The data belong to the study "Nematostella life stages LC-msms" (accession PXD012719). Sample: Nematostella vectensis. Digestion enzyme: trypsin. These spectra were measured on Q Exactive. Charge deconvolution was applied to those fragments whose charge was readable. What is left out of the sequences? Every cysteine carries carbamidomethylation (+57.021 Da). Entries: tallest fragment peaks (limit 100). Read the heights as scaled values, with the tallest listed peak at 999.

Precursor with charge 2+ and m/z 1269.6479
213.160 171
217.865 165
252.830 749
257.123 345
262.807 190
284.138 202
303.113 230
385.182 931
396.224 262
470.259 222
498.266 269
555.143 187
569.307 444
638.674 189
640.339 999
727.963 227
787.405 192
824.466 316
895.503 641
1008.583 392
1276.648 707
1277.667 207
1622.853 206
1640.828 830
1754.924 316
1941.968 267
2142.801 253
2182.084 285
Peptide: LDIQQGMLGDCWLLAAIAALTQH, probability 0.90
Mods: only the fixed ones | Chemical formula: C112H180N30O33S2 | Calculated monoisotopic mass: 2537.2771 Da | Explained intensity: 46% | Backbone bonds with an ion: 9 of 22 | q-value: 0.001 | From protein: Uncharacterized protein (NEMVEDRAFT_v1g243450, A7S7W7) | Protein positions: 64-86 | Organism: Nematostella vectensis
Peak identities: y6 640.339; y3 385.182; y9 895.503; y5 569.307; y10 1008.583; internal QQ 257.123; y8 824.466; y4 498.266; b4 470.259; y2 284.138